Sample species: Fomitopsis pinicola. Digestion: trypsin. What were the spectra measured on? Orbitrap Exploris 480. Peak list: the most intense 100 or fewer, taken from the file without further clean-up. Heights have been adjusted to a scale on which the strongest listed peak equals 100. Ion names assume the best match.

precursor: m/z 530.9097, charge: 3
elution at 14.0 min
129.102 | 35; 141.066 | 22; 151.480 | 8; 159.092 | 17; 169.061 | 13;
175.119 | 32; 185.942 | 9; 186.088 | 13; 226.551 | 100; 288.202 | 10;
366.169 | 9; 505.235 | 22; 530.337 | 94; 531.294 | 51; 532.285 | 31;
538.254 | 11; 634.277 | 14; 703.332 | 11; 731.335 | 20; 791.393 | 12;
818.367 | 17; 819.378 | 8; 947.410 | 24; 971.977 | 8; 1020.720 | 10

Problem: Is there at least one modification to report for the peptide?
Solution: The answer is no.

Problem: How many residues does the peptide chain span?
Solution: 14 amino acid residues.

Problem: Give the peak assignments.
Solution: 175.12 is y1 +R, 505.24 is y4 +SNE, 634.28 is y5 +E, 731.34 is y6 +P, 366.17 is y6^2, 818.37 is y7 +S, 947.41 is y8 +E, 538.25 is y9^2 +K, 703.33 is y12^2 +SGW, 186.09 is b2 +AN, 169.06 is b2-NH3, 159.09 is W immonium

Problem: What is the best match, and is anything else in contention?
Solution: ANSGWKESPESNER
Confidence in the match: 0.99

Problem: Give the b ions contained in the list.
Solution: b2.

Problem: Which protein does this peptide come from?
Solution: Alpha/beta-hydrolase (FOMPIDRAFT_1135699, S8EVL3, Fomitopsis schrenkii), residues 92 to 105.

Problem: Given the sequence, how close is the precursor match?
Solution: From the calculated m/z, 530.9096, an error of +0.2 ppm follows.